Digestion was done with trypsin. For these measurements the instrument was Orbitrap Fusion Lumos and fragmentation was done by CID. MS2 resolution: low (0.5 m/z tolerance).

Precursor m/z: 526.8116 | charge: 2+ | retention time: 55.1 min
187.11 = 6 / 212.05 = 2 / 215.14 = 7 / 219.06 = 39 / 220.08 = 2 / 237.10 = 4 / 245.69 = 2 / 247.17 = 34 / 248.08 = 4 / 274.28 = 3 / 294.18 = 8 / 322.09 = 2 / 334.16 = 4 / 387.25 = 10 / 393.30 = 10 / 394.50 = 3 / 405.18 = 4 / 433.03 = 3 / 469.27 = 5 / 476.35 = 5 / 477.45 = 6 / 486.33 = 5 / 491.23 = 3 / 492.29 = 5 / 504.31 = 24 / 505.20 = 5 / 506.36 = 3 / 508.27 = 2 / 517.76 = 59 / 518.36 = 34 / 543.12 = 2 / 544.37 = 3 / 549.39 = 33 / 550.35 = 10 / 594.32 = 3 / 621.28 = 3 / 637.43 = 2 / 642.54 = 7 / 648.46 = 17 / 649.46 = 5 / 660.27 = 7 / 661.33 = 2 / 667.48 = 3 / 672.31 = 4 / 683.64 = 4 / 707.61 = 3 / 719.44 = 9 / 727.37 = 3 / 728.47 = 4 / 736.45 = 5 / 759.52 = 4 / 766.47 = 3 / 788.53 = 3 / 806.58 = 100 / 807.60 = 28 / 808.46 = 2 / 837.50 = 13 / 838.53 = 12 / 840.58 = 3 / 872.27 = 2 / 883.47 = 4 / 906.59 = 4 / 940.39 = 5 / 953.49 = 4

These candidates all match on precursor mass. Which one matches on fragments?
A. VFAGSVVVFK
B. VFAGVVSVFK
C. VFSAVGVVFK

C
Count of matched b and y ions: 10 for A, 9 for B and 16 for C.

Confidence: confident, 99%
Peaks accounted for: y2 at 294.18; y3 at 393.30; y4 at 492.29; y5 at 549.39; y6 at 648.46; y7 at 719.44; y8 at 806.58; y9 at 953.49; b2 at 247.17; b3 at 334.16; b4 at 405.18; b5 at 504.31; b8 at 759.52; b9 at 906.59; y8-H2O at 788.53; b4-H2O at 387.25; b5-H2O at 486.33; a2 at 219.06; a5 at 476.35; precursor-H2O++ at 517.76; b5 isotope at 505.20; y5 isotope at 550.35; y6 isotope at 649.46; y8 isotope at 807.60